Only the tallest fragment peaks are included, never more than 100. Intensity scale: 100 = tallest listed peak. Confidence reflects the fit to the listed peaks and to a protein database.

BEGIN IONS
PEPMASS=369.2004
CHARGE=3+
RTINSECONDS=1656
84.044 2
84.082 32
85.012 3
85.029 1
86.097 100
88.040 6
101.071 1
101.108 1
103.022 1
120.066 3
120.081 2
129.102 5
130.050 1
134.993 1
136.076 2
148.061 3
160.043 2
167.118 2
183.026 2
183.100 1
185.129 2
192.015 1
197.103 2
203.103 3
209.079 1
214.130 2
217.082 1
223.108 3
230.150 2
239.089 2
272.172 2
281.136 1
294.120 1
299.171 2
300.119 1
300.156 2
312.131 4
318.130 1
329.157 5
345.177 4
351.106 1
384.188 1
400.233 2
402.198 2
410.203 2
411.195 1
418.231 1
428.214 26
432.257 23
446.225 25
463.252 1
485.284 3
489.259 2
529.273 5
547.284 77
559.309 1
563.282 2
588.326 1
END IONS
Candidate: KTDTIDGRVT (prob. 99%)
Theoretical neutral mass: 1104.5775 Da
Explained intensity: 81%
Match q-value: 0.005
Protein's organism: Tenebrio molitor
Observed mass: 1104.579 Da
Ions assigned: 84.082 (imm. K-NH3) | 86.097 (imm. L/I) | 88.040 (imm. D) | 101.108 (a1) | 120.066 (y1) | 214.130 (int GR) | 217.082 (int TD) | 230.150 (b2) | 300.119 (int TDT-H2O) | 318.130 (int TDT) | 329.157 (b6-NH3^2) | 345.177 (b3) | 418.231 (a4) | 428.214 (b4-H2O) | 432.257 (y4) | 446.225 (b4) | 529.273 (y5-H2O) | 547.284 (y5) | 559.309 (b5)

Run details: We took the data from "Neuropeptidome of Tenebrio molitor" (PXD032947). This sample is of Tenebrio molitor origin. Protease: none. Spectra were acquired on Q Exactive.